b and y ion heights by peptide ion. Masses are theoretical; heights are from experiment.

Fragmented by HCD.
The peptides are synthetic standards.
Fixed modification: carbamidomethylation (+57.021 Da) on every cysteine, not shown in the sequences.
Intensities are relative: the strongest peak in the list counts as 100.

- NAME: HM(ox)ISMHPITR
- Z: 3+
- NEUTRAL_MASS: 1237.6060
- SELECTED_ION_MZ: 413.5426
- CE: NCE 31
M/Z|intensity|label
175.119|14|y1
243.655|35|y4^2+
276.167|14|y2
285.102|5|b2
312.185|8|y5^2+
377.162|2|b6^2+
389.251|20|y3
398.186|2|b3
421.221|7|y7^2+
477.763|2|y8^2+
485.218|4|b4
486.303|100|y4
616.258|9|b5
623.362|10|y5
753.317|2|b6
841.435|3|y7

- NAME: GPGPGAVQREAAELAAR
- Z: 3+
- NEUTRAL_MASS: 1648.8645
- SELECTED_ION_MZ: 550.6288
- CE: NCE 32
M/Z|intensity|label
155.081|17|b2
175.119|6|y1
212.103|9|b3
309.156|1|b4
317.193|2|y3
366.177|1|b5
430.277|5|y4
475.246|1|b10^2+
493.773|2|y9^2+
557.802|7|y10^2+
559.320|4|y5
607.336|15|y11^2+
630.357|4|y6
642.855|11|y12^2+
671.365|35|y13^2+
701.394|3|y7
719.892|41|y14^2+
748.402|100|y15^2+
830.437|1|y8

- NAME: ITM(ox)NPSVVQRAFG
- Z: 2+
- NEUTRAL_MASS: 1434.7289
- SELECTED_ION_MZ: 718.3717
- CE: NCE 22
M/Z|intensity|label
215.139|7|b2
223.108|12|y2
294.145|8|y3
362.174|17|b3
450.246|24|y4
476.217|55|b4
480.767|5|y9^2+
537.788|6|y10^2+
571.803|5|b10^2+
578.305|30|y5
607.322|65|b11^2+
611.306|51|y11^2+
661.830|38|y12^2+
677.373|61|y6
680.856|76|b12^2+
759.371|13|b7
776.441|12|y7
858.439|9|b8
863.473|13|y8
960.526|100|y9
986.498|10|b9
1074.569|44|y10
1213.636|6|b11
1221.604|11|y11

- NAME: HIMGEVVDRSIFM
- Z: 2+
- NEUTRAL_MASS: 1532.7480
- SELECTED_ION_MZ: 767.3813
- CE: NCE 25
M/Z|intensity|label
150.058|5|y1
251.150|94|b2
297.127|12|y2
382.191|12|b3
519.263|3|b9^2+
562.779|10|b10^2+
568.255|7|b5
619.322|35|b11^2+
653.344|8|y5
667.323|6|b6
692.856|45|b12^2+
766.392|5|b7
768.371|7|y6
867.439|8|y7
881.419|4|b8
966.508|11|y8
1095.550|4|y9
1152.572|25|y10
1237.636|9|b11
1283.612|100|y11
1396.696|12|y12

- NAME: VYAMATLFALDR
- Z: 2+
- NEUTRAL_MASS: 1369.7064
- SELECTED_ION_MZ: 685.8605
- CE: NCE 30
M/Z|intensity|label
175.119|19|y1
263.139|69|b2
290.146|4|y2
334.176|66|b3
403.230|8|y3
465.217|3|b4
474.267|17|y4
536.254|2|b5
621.336|48|y5
637.301|2|b6
734.420|30|y6
835.467|62|y7
906.504|77|y8
1037.545|52|y9
1108.582|100|y10
1271.645|9|y11

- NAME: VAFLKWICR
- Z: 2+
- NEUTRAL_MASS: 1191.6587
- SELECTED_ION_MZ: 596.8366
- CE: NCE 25
M/Z|intensity|label
171.113|19|b2
175.119|15|y1
318.181|56|b3
381.708|6|y5^2+
431.265|29|b4
438.250|6|y6^2+
448.234|18|y3
511.784|95|y7^2+
547.302|35|y8^2+
559.360|9|b5
634.313|100|y4
745.440|7|b6
762.408|72|y5
875.492|32|y6
1018.554|5|b8
1022.560|23|y7